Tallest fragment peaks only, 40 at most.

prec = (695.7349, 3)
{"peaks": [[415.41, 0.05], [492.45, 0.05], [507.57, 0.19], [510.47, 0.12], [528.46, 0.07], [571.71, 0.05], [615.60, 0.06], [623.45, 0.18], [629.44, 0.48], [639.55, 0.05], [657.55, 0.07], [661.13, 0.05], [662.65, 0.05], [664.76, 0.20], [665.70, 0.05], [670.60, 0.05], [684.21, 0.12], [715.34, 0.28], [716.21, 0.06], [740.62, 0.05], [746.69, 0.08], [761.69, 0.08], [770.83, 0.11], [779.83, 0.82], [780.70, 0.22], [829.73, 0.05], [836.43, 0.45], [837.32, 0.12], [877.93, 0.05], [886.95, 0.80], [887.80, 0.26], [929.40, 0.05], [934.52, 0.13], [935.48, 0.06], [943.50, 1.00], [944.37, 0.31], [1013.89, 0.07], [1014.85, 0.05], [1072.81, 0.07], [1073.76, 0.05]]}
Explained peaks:
415.41 b4
507.57 y9^2
510.47 b5-18
528.46 b5
571.71 y10^2
615.60 y5
639.55 b6-18
657.55 b6
664.76 y12^2
670.60 b13^2
715.34 y13^2
740.62 b7-18
746.69 y6
770.83 y14-18^2
779.83 y14^2
829.73 b8
836.43 y15^2
886.95 y16^2
934.52 y17-18^2 or y17-17^2
943.50 y17^2
1013.89 y9
1014.85 y9 isotope
1072.81 b10
1073.76 b10 isotope
Call: SLLTIETADKPGLMIEILK
P(correct): 99%
Mods: none; Formula: C94H165N21O29S; Calculated monoisotopic mass: 2084.1803 Da; Mass error: +1.2 ppm; Explained intensity: 69%; Bond coverage: 11 of 18; Order not fixed by the main ion series: S1-L2, P11-L13, I15-K19

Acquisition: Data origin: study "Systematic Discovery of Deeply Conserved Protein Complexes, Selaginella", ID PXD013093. The analysed material came from Selaginella moellendorffii. Sample details: run type: fraction series; material: green tissue; extract: native protein extract, size exclusion chromatography; fraction: SEC fraction 26. Proteolytic enzyme: trypsin. The mass spectrometer was Orbitrap Fusion Lumos. MS2 resolution: low (0.5 m/z tolerance).